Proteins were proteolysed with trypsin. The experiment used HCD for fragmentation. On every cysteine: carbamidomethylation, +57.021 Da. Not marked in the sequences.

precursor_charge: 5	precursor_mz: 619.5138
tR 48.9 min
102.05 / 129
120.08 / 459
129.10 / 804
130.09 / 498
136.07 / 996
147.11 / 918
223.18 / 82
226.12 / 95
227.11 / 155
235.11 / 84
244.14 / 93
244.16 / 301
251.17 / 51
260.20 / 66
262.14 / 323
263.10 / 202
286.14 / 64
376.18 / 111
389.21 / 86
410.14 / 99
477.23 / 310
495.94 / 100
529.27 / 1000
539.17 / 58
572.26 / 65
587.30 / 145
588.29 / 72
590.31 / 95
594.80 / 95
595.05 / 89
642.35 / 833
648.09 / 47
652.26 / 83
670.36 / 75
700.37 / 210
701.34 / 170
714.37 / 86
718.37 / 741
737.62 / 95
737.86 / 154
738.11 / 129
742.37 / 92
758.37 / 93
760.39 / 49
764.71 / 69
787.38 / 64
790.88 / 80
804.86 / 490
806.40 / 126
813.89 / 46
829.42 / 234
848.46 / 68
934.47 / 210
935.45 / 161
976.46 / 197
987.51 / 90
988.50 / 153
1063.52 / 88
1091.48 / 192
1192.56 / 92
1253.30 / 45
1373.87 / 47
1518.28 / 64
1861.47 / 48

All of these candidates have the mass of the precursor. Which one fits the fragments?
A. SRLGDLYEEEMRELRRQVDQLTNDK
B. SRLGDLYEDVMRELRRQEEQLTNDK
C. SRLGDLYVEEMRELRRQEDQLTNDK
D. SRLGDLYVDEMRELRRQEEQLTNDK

Which one? A, SRLGDLYEEEMRELRRQVDQLTNDK. Looking at matched b and y ions, we get 14 for A, 11 for B, 9 for C and 10 for D.

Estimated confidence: 99%
Fragment assignments:
E immonium	102.05
y1-H2O	129.10
y1-NH3	130.09
Y immonium	136.07
y1	147.11
b2-NH3	227.11
b2	244.14
y2	262.14
internal-LGD	286.14
y3	376.18
y4	477.23
y12+++	495.94
b5	529.27
y5	590.31
b6	642.35
y6-H2O	700.37
y6-NH3	701.34
y6	718.37
b13++	804.86
b8	934.47
b9	1063.52
b10	1192.56